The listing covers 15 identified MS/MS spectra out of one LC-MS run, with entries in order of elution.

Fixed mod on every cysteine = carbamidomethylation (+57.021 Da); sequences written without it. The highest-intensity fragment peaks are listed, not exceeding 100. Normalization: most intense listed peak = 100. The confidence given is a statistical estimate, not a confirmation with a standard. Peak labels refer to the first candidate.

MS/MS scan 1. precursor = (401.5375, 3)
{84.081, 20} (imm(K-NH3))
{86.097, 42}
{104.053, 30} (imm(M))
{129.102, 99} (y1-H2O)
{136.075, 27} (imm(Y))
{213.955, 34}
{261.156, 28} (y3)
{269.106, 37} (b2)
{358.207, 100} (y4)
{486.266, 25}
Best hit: MHGEYKVPGGK
Confidence: 0.90
Residues the ladder does not order: M1-H2, G3-V7, G9-K11

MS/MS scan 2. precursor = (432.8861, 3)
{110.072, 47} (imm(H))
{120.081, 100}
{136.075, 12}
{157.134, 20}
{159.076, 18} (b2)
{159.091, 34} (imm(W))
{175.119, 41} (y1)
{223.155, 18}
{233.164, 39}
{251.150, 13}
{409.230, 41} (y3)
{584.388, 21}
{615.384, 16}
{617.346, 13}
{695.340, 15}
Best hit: TGSGSAQLWPHR
Confidence: 0.90
Residues the ladder does not order: T1-G2, S3-W9, P10-H11

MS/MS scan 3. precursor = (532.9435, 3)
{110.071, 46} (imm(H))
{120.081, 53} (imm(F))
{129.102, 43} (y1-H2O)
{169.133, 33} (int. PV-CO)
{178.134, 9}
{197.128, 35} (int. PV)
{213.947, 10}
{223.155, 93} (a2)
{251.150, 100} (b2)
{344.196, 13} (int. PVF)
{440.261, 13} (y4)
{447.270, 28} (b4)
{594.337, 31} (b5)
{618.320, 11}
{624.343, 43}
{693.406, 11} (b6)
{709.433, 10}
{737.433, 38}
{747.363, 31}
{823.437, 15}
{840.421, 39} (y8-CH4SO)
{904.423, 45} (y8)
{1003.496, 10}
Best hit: HIPVFVSETM[Oxidation]VGHK
Confidence: 0.90
Residues the ladder does not order: H1-I2, P3-V4, S7-M10, V11-K14
Probable second peptide in the scan: LRPEQLIEAEDRK, 3+, precursor 532.96. Ions: y5 618.32, b5 624.34, b6 737.43, y6 747.36

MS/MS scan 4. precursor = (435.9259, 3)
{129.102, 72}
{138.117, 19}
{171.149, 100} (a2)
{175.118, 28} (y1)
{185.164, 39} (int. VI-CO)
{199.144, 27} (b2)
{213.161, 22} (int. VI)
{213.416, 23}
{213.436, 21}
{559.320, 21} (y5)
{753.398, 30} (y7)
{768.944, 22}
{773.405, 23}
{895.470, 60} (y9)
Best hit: VVVIAAGHGLVDR
Confidence: 0.90
Residues the ladder does not order: V3-I4, G7-H8, G9-D12

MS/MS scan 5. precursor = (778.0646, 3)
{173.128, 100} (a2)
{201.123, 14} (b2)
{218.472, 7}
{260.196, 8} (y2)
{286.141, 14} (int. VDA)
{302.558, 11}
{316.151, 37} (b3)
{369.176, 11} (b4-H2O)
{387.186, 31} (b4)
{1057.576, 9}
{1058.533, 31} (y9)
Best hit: TVDAVVVSTQHHPDISQEELK
Confidence: 0.90
Residues the ladder does not order: T1-V2, V5-H12, P13-E19, L20-K21

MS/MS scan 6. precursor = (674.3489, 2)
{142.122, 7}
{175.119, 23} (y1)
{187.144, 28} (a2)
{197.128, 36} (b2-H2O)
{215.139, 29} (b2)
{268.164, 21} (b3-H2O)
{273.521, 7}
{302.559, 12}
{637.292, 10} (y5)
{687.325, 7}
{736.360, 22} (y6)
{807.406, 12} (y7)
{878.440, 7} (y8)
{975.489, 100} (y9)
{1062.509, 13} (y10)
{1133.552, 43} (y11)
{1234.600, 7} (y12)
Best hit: ITASPAAVEAFDR
Confidence: 0.99
Residues the ladder does not order: E9-D12

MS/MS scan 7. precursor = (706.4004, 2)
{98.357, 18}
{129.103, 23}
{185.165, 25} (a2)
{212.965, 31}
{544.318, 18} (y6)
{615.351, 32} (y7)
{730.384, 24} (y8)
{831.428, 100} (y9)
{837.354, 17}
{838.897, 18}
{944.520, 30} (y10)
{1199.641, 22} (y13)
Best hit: LVGPTITDAGLGAAR
Confidence: 0.90
Residues the ladder does not order: L1-V2, G3-T5, G10-R15

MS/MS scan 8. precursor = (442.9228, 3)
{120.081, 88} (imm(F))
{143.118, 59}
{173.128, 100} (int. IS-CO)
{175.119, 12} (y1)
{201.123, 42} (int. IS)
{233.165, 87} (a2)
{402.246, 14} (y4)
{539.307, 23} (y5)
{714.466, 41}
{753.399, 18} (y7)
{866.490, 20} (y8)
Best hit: FISILDVHAGVR
Confidence: 0.90
Residues the ladder does not order: F1-I4, D6-V7, A9-V11

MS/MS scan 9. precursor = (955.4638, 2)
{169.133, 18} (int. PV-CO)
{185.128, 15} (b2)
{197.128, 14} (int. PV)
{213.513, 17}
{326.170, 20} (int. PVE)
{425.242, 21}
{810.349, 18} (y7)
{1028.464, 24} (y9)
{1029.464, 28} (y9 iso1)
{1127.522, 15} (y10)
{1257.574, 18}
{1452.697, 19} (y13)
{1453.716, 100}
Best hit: LADGTPVEVFAGADQEYK
Confidence: 0.90
Residues the ladder does not order: L1-A2, D3-T5, P6-E8, F10-A11, G12-K18

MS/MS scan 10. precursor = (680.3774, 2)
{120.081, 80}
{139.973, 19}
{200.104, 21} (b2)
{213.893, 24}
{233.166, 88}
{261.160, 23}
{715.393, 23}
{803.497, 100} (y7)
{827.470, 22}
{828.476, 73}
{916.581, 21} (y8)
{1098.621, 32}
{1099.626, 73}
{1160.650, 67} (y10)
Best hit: AQDEITILTLSR
Confidence: 0.90
Residues the ladder does not order: A1-Q2, D3-E4, T6-R12

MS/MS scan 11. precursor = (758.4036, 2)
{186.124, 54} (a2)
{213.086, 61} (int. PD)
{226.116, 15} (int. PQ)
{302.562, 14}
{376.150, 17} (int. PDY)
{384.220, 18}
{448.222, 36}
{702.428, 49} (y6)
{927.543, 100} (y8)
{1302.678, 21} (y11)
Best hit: NVPDYPQPGIIFR
Confidence: 0.90
Residues the ladder does not order: N1-V2, P3-Y5, P6-Q7, P8-R13

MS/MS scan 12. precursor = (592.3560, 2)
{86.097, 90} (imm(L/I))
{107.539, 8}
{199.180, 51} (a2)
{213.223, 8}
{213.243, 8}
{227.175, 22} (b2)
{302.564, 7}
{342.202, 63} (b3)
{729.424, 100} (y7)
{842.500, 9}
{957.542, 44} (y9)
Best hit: ILDLPTALTAR
Confidence: 0.90
Residues the ladder does not order: P5-R11

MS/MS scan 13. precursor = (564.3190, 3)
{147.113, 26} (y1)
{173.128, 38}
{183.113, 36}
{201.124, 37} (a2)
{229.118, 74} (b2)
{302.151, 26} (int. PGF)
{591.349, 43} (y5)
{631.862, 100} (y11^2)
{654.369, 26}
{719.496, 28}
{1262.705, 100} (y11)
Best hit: IDTVPGFEKLPFSLK
Confidence: 0.90
Residues the ladder does not order: I1-D2, T3-V4, P5-L10, P11-L14

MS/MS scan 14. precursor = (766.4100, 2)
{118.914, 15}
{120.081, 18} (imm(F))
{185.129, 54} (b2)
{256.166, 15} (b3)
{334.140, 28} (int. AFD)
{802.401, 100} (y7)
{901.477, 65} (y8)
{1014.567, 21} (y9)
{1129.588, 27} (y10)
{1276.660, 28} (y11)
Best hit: LAAFDLVAEAENLR
Confidence: 0.90
Residues the ladder does not order: L1-A2, A8-R14

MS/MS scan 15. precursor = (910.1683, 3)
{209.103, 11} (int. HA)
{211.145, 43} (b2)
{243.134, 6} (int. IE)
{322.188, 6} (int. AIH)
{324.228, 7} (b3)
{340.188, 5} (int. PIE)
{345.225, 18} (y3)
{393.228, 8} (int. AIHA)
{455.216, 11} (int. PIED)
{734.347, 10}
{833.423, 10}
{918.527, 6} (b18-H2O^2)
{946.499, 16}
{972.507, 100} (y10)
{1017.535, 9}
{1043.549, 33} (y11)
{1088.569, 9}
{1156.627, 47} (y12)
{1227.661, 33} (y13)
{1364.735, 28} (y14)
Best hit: LPIEDSLAVLEAIHALAPGASSLDVAR
Confidence: 0.90
Residues the ladder does not order: L1-P2, E4-I13, P18-D24, V25-R27

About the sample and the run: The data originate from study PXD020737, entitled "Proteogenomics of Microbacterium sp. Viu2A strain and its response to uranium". The sample under study is from Microbacterium sp. Sample conditions: strain: Viu2A. Peptides were generated by digestion with trypsin. MS/MS acquired on Q Exactive HF.